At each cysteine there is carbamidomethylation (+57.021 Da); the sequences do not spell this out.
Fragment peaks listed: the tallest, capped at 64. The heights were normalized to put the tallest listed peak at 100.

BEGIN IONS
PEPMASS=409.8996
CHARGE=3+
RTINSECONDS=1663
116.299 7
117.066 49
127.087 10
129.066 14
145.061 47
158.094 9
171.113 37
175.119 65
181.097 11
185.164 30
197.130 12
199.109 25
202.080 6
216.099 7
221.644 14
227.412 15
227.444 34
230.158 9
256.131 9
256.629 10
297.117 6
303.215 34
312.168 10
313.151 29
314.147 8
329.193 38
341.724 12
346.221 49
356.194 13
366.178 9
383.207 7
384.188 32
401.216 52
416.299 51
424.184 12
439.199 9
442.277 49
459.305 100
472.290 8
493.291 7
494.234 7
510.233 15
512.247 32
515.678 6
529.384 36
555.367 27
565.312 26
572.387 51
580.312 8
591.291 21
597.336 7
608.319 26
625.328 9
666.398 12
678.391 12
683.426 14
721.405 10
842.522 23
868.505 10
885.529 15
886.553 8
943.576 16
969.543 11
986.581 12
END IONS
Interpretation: GSPTGGAQLLK(carb)R
Confidence in the match: 90%
Alternatives: -
Formula: C51H90N18O17
Monoisotopic mass: 1226.6731 Da
Bond coverage: 7 of 11
Source protein: Ribosomal RNA processing protein 1 homolog B (RRP1B, Q14684)
Location: 512-523
Residues whose order the peaks leave open: G1-S2, G5-Q8
Interpreted peaks:
y1 175.119
y2 346.221
y3 459.305
y3²⁺ 230.158
y4 572.387
y8 885.529
y9 986.581
b2 145.061
y1-NH3 158.094
y2-NH3 329.193
y3-NH3 442.277
y3-NH3²⁺ 221.644
y4-NH3 555.367
y5-NH3 683.426
y8-NH3 868.505
y9-NH3 969.543
b6-H2O 439.199
b7-H2O 510.233
a2 117.066
internal-GA 129.066
internal-PT-CO 171.113
internal-PT-H2O 181.097
internal-PT 199.109
internal-TGG 216.099
internal-PTG 256.131
internal-PTGG 313.151
internal-GGAQ 314.147
internal-PTGGA 384.188
internal-PTGGAQ 512.247

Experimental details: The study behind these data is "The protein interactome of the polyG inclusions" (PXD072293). Material from Homo sapiens was analysed. Experimental condition: strain: HEK293T; material: cells; genotype: nuclear polyG-EGFP overexpression; treatment: transfection with polyG-EGFP plasmid; time: 48 hours post transfection; extract: purified sarcosyl-insoluble inclusion fraction. Enzyme: trypsin. Acquisition: HCD on timsTOF Pro.